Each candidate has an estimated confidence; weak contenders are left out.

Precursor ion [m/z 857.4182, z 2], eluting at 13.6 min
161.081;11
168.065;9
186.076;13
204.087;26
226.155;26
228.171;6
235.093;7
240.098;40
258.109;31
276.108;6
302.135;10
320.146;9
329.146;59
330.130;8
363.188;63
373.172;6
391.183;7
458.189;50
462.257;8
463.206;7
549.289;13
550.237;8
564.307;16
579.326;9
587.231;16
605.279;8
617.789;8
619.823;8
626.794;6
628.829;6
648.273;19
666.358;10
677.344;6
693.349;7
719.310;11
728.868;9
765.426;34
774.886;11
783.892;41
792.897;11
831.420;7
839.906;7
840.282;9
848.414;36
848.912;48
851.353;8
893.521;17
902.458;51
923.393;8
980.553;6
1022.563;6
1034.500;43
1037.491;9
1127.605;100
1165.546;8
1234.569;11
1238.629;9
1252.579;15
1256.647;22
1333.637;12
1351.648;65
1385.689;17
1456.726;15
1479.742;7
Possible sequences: {"[Acetyl]-SQAEEPKPQQSVKSE": 0.99}
Calculated monoisotopic mass: 1712.8217 Da
Mass error: +0.1 ppm
Backbone bonds with an ion: 12 of 14
Protein's organism: Physcomitrium patens
Neutral mass: 1712.822 Da
Residues the ladder does not order: P6-K7, P8-Q9
Fragment annotation: y10 at 1127.61, b12 at 1351.65, y3 at 363.19, b3 at 329.15, y8 at 902.46, b4 at 458.19, parent-NH3++ at 848.91, b14++ at 783.89, b2-H2O at 240.10, parent-H2O++ at 848.41, b2 at 258.11, PK internal at 226.16, y11 at 1256.65, y12 at 1385.69, y10++ at 564.31, b5 at 587.23, b11 at 1252.58, y13 at 1456.73, y5 at 549.29, b12-H2O at 1333.64, b14-H2O++ at 774.89, b11-H2O at 1234.57, y14++ at 792.90, PKPQQS internal at 666.36, PKPQQ internal at 579.33, y11-H2O at 1238.63, b9 at 1037.49, y13++ at 728.87, b11-H2O++ at 617.79, AEE internal at 330.13, y11-H2O++ at 619.82, b10 at 1165.55, y4 at 462.26, y12++ at 693.35, y2 at 235.09, b13 at 1479.74, VK internal at 228.17, y11++ at 628.83, y6 at 677.34, b11++ at 626.79

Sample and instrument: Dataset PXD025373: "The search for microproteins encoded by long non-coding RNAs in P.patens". The sample is from Physcomitrium patens. Measurement was carried out with no protease digestion. Data were collected with HCD fragmentation on Q Exactive HF.